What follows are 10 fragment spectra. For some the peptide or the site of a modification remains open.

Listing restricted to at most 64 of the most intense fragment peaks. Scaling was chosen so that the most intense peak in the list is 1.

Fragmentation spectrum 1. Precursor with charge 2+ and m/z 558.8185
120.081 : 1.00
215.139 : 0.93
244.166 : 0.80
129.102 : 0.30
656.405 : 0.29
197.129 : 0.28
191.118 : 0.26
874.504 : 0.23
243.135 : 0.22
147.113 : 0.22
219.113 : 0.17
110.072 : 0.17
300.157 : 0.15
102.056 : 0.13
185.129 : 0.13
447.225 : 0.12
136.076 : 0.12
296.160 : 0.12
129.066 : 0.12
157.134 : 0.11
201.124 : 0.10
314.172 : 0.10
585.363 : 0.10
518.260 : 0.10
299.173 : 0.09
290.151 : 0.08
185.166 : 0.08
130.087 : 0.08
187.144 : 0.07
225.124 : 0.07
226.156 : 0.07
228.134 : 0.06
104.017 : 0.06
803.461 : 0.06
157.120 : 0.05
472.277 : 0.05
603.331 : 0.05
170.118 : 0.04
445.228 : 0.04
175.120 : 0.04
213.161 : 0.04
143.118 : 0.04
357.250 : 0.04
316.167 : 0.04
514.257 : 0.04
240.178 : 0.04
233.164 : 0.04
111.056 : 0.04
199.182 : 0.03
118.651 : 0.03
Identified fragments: {"y1": 147.113, "y2": 244.166, "y3": 357.250, "y4": 472.277, "y5": 585.363, "y6": 656.405, "y7": 803.461, "y8": 874.504, "b2": 243.135, "b3": 314.172, "y1-18": 129.102, "y1-17": 130.087, "y2-18": 226.156, "b2-18": 225.124, "b3-18": 296.160, "a1": 102.056, "a2": 215.139, "internal-IA-28": 157.134, "internal-IA": 185.129, "internal-AF-28": 191.118, "internal-AF": 219.113, "internal-AFA": 290.151, "internal-AIN[Deamidated]": 300.157, "internal-FAIN[Deamidated]": 447.225, "F immonium": 120.081}
Ranking:
1) EIAFAIN[Deamidated]IPK, very strong

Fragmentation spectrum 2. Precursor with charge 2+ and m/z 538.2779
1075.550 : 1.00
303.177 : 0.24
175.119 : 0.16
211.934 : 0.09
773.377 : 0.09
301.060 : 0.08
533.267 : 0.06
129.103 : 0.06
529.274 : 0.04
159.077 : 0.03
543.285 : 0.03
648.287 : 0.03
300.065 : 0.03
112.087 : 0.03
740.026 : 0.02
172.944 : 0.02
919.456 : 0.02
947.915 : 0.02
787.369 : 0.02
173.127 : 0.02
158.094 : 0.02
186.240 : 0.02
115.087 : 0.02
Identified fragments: {"y1": 175.119, "y2": 303.177, "y4": 533.267, "b2": 159.077, "b5": 543.285, "b7": 773.377, "y1-17": 158.094, "y6-17": 787.369, "prec-18^2+": 529.274, "prec": 1075.550, "R-17 immonium": 112.087}
Ranking:
1) ASLRDTEQR, very strong

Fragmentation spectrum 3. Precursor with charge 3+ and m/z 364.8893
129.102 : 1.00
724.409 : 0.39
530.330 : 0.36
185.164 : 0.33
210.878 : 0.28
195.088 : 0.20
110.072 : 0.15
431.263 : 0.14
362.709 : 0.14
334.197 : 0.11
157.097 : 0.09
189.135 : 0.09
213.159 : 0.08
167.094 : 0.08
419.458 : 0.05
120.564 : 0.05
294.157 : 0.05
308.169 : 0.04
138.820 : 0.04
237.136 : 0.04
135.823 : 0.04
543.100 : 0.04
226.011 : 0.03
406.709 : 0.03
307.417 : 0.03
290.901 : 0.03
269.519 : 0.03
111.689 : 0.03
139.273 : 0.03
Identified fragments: {"y1": 189.135, "y3": 431.263, "y4": 530.330, "y5^2+": 334.197, "y6": 724.409, "y6^2+": 362.709, "b2": 157.097, "a2": 129.102, "internal-GH-28": 167.094, "internal-VI-28": 185.164, "internal-GH": 195.088, "internal-VI": 213.159, "internal-HV": 237.136, "internal-GHV": 294.157, "internal-IGH": 308.169, "H immonium": 110.072}
Ranking:
1) GVVIGHVLER[Methyl], weak
2) GVVIGHVLE[Methyl]R, very weak

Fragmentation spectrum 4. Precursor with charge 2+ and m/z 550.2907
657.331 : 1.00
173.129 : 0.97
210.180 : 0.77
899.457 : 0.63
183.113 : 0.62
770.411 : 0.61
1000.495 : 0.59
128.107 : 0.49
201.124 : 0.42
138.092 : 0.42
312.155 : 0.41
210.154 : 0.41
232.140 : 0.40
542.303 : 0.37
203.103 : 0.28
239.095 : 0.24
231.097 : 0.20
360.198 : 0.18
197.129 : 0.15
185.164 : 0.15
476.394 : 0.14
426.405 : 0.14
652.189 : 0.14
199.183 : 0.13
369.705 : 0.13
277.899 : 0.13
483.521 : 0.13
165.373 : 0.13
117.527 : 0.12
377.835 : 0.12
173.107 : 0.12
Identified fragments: none made
Ranking: no confident match

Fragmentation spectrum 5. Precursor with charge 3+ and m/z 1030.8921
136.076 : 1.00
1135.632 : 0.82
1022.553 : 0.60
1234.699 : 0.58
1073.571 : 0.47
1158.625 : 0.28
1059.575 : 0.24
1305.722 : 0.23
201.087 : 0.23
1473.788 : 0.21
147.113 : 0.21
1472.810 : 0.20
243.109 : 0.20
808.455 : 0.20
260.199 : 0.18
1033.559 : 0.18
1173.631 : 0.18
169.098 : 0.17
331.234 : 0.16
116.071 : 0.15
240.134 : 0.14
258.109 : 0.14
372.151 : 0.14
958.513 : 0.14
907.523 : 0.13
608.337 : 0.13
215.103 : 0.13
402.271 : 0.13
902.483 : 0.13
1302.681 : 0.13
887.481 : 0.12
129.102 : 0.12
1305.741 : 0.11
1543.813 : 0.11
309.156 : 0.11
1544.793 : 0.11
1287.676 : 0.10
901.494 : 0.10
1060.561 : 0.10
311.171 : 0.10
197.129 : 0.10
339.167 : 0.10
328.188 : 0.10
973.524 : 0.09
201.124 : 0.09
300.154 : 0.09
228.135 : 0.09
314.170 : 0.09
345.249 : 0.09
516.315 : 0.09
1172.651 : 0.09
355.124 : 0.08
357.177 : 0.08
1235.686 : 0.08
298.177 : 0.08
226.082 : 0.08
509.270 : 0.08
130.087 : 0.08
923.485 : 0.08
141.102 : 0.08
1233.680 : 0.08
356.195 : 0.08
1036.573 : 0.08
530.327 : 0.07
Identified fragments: {"y1": 147.113, "y2": 260.199, "y3": 331.234, "y4": 402.271, "y5": 516.315, "y8": 887.481, "y9": 958.513, "y10": 1059.575, "y11": 1158.625, "y12": 1287.676, "b2": 197.129, "b3": 298.177, "b5": 509.270, "b6": 608.337, "b8": 808.455, "b9": 907.523, "b10": 1022.553, "b11": 1135.632, "b12": 1234.699, "b13": 1305.741, "y1-18": 129.102, "y1-17": 130.087, "internal-SL": 201.124, "internal-VD": 215.103, "internal-LN": 228.135, "internal-NQ": 243.109, "internal-QE": 258.109, "internal-PNV": 311.171, "internal-VAE[Methyl]": 314.170, "internal-LVD": 328.188, "internal-QEV-18": 339.167, "internal-LNQ": 356.195, "internal-QEV": 357.177, "internal-NQE": 372.151}
Ranking:
1) VPTPNVSLVDLVAE[Methyl]LNQEVTAE[Methyl]EVNAALK, very weak
2) VPTPNVSLVDLVAE[Methyl]LNQEVTAEE[Methyl]VNAALK, very weak

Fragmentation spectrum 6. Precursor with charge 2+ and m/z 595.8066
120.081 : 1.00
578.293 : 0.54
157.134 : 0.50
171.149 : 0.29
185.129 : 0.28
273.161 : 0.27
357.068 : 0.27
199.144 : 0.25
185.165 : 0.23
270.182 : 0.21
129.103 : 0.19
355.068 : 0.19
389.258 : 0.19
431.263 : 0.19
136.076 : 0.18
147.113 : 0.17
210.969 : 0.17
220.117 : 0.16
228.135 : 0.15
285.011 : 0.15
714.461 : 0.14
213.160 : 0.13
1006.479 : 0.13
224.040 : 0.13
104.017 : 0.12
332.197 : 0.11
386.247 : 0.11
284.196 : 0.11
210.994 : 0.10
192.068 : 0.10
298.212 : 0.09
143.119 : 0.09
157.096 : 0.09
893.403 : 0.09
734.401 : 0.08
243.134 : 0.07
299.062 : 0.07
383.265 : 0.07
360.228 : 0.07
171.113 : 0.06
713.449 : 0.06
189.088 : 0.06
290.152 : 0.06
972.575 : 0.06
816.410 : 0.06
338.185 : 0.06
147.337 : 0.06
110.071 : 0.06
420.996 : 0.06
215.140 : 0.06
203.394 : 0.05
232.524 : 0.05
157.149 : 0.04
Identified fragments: {"y2": 338.185, "y4": 578.293, "y7": 893.403, "y8": 1006.479, "b2": 185.129, "b3": 298.212, "a2": 157.134, "Y immonium": 136.076}
Ranking:
1) ALLEADPE[Methyl]YR, weak

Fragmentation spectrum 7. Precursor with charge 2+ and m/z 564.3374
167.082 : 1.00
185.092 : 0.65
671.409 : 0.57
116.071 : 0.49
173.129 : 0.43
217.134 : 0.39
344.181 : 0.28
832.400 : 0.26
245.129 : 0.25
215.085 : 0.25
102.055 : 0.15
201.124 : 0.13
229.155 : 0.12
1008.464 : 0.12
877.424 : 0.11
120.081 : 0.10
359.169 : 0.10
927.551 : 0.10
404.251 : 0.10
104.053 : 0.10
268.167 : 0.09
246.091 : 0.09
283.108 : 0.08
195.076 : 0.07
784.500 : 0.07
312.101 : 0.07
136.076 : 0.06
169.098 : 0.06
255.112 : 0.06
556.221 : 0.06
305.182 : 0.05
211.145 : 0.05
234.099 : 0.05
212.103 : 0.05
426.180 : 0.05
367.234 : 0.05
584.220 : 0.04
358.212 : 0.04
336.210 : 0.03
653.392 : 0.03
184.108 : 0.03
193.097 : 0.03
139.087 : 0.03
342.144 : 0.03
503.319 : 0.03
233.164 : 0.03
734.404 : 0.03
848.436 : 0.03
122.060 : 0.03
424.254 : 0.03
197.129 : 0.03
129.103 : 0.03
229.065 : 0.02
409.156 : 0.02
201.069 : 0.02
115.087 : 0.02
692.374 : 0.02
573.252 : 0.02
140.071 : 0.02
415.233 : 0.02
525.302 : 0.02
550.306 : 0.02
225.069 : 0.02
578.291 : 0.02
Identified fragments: {"y2": 229.155, "y3": 344.181, "b4": 358.212, "b7": 671.409, "b7^2+": 336.210, "b8": 784.500, "y2-18": 211.145, "b2-17": 169.098, "b7-18": 653.392}
Ranking:
1) KGATITVIDPI, weak

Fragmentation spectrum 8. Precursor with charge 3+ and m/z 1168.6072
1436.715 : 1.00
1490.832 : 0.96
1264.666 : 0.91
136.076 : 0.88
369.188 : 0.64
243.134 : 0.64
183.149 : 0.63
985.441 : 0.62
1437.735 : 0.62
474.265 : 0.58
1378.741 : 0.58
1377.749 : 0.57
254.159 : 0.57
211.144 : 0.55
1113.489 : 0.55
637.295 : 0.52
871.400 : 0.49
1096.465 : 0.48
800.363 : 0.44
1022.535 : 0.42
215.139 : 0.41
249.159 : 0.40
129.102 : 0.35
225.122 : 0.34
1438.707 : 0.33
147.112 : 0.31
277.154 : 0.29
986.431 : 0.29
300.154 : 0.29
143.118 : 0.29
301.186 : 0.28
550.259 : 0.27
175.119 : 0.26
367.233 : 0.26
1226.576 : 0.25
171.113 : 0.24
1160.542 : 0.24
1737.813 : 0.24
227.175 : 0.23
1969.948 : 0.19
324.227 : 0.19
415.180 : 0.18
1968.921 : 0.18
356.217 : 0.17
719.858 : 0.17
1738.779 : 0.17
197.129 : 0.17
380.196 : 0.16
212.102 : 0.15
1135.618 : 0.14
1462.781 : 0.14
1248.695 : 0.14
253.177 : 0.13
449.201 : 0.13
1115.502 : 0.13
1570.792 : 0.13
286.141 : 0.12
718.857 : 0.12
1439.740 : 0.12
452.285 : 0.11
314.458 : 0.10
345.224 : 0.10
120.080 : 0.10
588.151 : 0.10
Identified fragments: {"y1": 147.112, "y4": 550.259, "y5": 637.295, "y6": 800.363, "y7": 871.400, "y8": 985.441, "y9": 1113.489, "y10": 1226.576, "y12": 1436.715, "y12^2+": 718.857, "y15": 1737.813, "b2": 243.134, "b3": 356.217, "b12": 1264.666, "b13": 1377.749, "b14": 1490.832, "y1-18": 129.102, "y9-17": 1096.465, "b2-18": 225.122, "a2": 215.139, "internal-GL-28": 143.118, "internal-GL": 171.113, "internal-PL-28": 183.149, "internal-PL": 211.144, "internal-II": 227.175, "internal-IY-28": 249.159, "internal-IY": 277.154, "internal-IGD": 286.141, "internal-PLL": 324.227, "internal-IGDE": 415.180, "internal-YIGD": 449.201, "internal-PLLQ": 452.285, "Y immonium": 136.076, "b13 iso1": 1378.741}
Ranking:
1) LEIIN[-17.0265]GLKEDGVLIYIGDEPLLQNAYSC[+71.0371]QTK, very weak

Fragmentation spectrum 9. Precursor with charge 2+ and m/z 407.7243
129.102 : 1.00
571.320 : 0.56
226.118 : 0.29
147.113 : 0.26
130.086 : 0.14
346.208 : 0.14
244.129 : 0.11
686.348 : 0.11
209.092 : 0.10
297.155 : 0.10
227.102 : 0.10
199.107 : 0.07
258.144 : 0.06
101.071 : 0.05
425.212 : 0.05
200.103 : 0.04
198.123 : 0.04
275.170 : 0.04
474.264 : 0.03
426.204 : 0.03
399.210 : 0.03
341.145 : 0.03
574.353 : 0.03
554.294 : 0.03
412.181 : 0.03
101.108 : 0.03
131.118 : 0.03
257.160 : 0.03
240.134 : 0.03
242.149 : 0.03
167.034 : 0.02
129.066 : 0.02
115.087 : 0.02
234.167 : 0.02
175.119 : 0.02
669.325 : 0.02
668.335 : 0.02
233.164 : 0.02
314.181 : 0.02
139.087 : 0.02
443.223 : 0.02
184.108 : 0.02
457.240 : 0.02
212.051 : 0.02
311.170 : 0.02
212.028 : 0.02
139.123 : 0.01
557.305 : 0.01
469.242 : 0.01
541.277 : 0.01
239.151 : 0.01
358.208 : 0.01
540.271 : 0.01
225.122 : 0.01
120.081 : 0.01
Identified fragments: {"y1": 147.113, "y2": 275.170, "y3": 346.208, "y4": 474.264, "y5": 571.320, "y6": 686.348, "b2": 244.129, "b4": 469.242, "b5": 540.271, "b6": 668.335, "y1-18": 129.102, "y1-17": 130.086, "y2-18": 257.160, "y2-17": 258.144, "y4-17": 457.240, "y5-17": 554.294, "y6-17": 669.325, "b2-18": 226.118, "b2-17": 227.102, "a1": 101.108, "prec-17^2+": 399.210, "internal-QA": 200.103, "internal-PQA": 297.155, "internal-DPQ": 341.145, "internal-DPQA": 412.181, "internal-PQAQ": 425.212, "Q immonium": 101.071}
Ranking:
1) KDPQAQK, very strong

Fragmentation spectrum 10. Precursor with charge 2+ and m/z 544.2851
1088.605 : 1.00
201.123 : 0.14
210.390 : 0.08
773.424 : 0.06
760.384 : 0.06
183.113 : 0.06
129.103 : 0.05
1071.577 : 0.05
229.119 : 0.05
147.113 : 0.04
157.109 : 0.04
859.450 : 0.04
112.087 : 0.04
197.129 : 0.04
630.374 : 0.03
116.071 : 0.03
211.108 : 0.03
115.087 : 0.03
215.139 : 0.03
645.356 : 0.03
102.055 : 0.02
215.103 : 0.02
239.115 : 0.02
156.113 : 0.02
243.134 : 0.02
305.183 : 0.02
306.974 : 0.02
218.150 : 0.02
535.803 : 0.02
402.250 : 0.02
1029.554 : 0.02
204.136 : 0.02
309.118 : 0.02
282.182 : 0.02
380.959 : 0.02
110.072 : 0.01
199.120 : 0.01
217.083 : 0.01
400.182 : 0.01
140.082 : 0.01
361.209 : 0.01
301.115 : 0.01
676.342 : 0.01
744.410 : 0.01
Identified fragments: {"y1": 147.113, "y2": 218.150, "y3": 361.209, "y6": 645.356, "y7": 760.384, "y8": 859.450, "b2": 229.119, "y1-18": 129.103, "b2-18": 211.108, "a1": 102.055, "a2": 201.123}
Ranking:
1) EVVDANVE[Methyl]AK, moderate

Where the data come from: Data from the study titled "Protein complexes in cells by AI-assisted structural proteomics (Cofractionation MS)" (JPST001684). Material from Bacillus subtilis subsp. subtilis str. 168 was analysed. Cleaved with trypsin. Note that the instrument was Q Exactive.